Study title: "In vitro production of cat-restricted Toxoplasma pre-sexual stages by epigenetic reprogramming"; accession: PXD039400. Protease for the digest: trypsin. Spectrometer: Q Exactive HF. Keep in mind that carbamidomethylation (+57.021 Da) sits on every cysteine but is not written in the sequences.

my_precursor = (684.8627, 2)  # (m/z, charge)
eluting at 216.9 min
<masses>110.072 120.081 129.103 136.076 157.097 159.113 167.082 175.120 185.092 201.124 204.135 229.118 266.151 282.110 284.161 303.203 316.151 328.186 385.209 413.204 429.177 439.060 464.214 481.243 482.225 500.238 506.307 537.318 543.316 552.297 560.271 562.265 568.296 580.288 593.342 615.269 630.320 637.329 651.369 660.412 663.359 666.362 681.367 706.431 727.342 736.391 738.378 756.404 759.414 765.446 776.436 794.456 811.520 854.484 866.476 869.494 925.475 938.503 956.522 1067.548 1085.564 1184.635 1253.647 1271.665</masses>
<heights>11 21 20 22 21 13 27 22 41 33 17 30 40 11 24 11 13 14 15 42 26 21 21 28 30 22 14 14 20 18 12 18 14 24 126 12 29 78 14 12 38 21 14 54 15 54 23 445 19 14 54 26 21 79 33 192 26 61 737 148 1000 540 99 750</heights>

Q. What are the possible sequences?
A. {"PSVESIYSFIAR": "near certain, 99%"}

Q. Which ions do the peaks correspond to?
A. 175.120 y1 +R; 506.307 y4 +FIA; 593.342 y5 +S; 756.404 y6 +Y; 869.494 y7 +I; 956.522 y8 +S; 1085.564 y9 +E; 1184.635 y10 +V; 1271.665 y11 +S; 185.092 b2 +PS; 284.161 b3 +V; 413.204 b4 +E; 500.238 b5 +S; 938.503 y8-H2O; 1067.548 y9-H2O; 1253.647 y11-H2O; 167.082 b2-H2O; 266.151 b3-H2O; 482.225 b5-H2O; 157.097 a2; 385.209 a4; 201.124 int(SI); 229.118 int(VE); 316.151 int(SVE); 120.081 imm(F); 136.076 imm(Y)

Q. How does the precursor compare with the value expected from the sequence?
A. With a calculated m/z of 684.8615, the error comes to +1.7 ppm.